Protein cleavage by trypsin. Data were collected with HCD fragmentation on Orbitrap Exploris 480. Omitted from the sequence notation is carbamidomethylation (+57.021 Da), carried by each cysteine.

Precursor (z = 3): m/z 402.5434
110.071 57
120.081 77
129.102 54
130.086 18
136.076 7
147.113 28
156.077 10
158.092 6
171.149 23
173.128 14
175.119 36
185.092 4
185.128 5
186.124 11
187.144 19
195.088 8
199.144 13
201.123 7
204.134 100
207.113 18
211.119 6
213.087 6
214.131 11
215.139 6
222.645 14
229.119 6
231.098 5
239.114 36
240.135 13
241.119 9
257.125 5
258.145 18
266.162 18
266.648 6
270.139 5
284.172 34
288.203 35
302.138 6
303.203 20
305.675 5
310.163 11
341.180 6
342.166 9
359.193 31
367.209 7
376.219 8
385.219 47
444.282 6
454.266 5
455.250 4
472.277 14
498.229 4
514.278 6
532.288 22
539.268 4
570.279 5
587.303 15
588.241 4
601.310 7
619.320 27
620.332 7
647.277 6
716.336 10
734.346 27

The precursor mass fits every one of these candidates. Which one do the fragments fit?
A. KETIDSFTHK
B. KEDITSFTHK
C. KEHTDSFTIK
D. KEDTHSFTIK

A, i.e. KETIDSFTHK.

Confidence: 99%
Fragment annotation:
147.113: y1
284.172: y2
385.219: y3
532.288: y4
266.648: y4²⁺
619.320: y5
310.163: y5²⁺
734.346: y6
539.268: y9²⁺
258.145: b2
359.193: b3
472.277: b4
587.303: b5
129.102: y1-H2O
130.086: y1-NH3
266.162: y2-H2O
367.209: y3-H2O
514.278: y4-H2O
601.310: y5-H2O
716.336: y6-H2O
240.135: b2-H2O
241.119: b2-NH3
341.180: b3-H2O
342.166: b3-NH3
454.266: b4-H2O
455.250: b4-NH3
570.279: b5-NH3
444.282: a4
187.144: internal TI-CO
201.123: internal ID-CO
211.119: internal TH-CO
213.087: internal ET-H2O
215.139: internal TI
229.119: internal ID
231.098: internal ET
239.114: internal TH
110.071: H immonium
120.081: F immonium